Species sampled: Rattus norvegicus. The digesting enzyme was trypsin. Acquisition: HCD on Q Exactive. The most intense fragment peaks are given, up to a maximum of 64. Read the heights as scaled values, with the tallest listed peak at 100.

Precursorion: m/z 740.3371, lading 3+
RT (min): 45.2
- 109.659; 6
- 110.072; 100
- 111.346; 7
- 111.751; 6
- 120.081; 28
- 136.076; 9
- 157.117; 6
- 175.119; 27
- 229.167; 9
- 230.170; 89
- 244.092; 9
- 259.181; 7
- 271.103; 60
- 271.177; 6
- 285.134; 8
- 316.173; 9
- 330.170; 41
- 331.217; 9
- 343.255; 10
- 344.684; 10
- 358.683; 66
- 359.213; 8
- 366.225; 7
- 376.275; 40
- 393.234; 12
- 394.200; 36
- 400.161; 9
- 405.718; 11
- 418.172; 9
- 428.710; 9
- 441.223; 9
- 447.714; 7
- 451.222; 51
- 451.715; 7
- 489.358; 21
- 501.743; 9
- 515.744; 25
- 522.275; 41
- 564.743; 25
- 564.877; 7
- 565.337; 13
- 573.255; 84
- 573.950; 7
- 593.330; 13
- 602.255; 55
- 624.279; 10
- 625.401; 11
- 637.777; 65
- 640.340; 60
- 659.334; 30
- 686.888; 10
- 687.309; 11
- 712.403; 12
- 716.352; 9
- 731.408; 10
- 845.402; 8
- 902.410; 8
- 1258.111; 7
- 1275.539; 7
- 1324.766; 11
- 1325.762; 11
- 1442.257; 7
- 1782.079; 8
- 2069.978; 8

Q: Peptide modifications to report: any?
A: Yes, it carries a TMT 6/10/11-plex tag on the N-terminus.

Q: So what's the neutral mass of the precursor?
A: The value is 2217.989 Da, the product of (m/z − 1.00728) and 3.

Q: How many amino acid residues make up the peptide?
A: Peptide length = 17 residues.

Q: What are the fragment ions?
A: 271.103 = y2 | 418.172 = y3 | 602.255 = y5 | 393.234 = b1 | 522.275 = b2 | 659.334 = b3 | 330.170 = b3²⁺ | 716.352 = b4 | 358.683 = b4²⁺ | 394.200 = b5²⁺ | 451.222 = b6²⁺ | 515.744 = b7²⁺ | 573.255 = b8²⁺ | 637.777 = b9²⁺ | 687.309 = b10²⁺ | 400.161 = y3-H2O | 564.743 = b8-NH3²⁺ | 244.092 = NE internal | 285.134 = FH internal | 110.072 = immonium H | 120.081 = immonium F | 136.076 = immonium Y | 230.170 = intact tag

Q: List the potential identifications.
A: [TMT6plex]-YEHGANEDEVMLPSFHD 99%

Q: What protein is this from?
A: Lymphocyte antigen 75 (Ly75, D3ZQK8), residues 1703 to 1719.

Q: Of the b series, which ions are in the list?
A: b1, b2, b3, b4, b5, b6, b7, b8, b9 and b10.

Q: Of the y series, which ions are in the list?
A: y2, y3 and y5.

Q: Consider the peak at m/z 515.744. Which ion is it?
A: The identity of the m/z 515.744 peak is b7²⁺: the first 7 residues (YEHGANE), charge 2+.